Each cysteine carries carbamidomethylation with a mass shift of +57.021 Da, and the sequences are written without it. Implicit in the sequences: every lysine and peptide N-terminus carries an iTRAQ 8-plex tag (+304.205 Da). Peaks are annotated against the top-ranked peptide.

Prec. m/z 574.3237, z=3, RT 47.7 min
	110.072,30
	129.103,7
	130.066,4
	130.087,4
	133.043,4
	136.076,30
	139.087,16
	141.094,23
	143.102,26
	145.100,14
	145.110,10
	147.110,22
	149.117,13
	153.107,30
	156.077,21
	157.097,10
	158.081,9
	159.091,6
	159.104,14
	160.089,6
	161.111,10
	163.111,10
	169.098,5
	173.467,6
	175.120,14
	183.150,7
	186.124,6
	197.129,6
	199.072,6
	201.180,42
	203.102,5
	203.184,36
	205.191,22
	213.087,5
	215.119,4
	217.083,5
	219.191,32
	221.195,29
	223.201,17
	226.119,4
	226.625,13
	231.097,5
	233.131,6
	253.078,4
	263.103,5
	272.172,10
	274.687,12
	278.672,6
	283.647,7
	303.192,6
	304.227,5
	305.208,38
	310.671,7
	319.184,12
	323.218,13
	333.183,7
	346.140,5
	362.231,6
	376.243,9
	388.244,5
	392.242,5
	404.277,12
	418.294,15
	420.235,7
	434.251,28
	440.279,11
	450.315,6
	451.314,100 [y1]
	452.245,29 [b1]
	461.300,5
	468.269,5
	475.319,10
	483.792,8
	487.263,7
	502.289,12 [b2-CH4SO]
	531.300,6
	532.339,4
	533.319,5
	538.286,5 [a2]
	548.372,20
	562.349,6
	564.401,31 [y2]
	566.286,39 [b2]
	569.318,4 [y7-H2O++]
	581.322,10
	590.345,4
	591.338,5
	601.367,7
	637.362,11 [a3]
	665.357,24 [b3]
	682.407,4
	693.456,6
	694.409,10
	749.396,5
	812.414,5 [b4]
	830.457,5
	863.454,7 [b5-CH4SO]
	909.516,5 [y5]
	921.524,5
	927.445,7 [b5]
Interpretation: M[Oxidation]NVFDTELK
Confidence: highly likely
Also possible: none found
Monoisotopic mass: 1719.9327 Da
Intensity explained: 22%
Cleavages seen: 7 of 8
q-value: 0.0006
Residues the ladder does not order: T6-E7

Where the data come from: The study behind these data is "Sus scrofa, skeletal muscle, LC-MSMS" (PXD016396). Species sampled: Sus scrofa domesticus. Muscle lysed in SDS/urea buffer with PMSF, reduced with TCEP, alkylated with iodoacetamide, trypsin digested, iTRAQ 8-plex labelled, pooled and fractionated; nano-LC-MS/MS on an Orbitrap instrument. Proteolytic enzyme: trypsin. Instrument used: Orbitrap Fusion. Fragmentation used: HCD.